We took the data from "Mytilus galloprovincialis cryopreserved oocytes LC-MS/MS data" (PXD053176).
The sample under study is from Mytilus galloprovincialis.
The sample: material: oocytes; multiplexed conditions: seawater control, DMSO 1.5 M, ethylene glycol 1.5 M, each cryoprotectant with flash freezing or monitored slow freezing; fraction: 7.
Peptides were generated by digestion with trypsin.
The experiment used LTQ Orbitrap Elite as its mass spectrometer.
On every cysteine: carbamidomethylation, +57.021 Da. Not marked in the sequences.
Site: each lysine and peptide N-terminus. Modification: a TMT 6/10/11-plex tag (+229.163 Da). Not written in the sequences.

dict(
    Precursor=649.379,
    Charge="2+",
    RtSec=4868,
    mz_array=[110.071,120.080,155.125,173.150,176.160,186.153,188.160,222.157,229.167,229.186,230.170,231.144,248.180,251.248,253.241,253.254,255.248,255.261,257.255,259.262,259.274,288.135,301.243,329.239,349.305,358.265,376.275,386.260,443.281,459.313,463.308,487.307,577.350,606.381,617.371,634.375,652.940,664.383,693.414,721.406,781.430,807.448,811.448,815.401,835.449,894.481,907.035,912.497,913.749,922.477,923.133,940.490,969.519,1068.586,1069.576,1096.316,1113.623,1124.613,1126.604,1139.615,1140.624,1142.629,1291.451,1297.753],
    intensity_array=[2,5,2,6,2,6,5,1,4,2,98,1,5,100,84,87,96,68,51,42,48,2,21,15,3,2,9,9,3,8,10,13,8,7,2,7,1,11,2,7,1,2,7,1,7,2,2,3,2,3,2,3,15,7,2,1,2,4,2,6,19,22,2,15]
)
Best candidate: VGTFSNSK
How sure: 99%
Modified residues: only the fixed ones | Elemental formula: C52[13C]8H98N12[15N]2O17 | Calculated monoisotopic mass: 1296.7443 Da | Matched intensity: 29% | Bond coverage: 7 of 7 | Protein: G-protein coupled receptors family 3 profile domain-containing protein (MGAL_10B033372, A0A8B6HDD9) | Position in protein: 13-20 | Species: Mytilus galloprovincialis | Precursor neutral mass: 1296.743 Da | Residues the ladder does not order: none
Fragment matches: {"y1": 376.275, "y2": 463.308, "y3": 577.350, "y4": 664.383, "y5": 811.448, "y6": 912.497, "y7": 969.519, "b1": 329.239, "b2": 386.260, "b3": 487.307, "b4": 634.375, "b5": 721.406, "b6": 835.449, "b7": 922.477, "y6-H2O": 894.481, "a1": 301.243, "a2": 358.265, "a3": 459.313, "a4": 606.381, "a5": 693.414, "parent": 1297.753, "immonium F": 120.080, "intact tag": 230.170}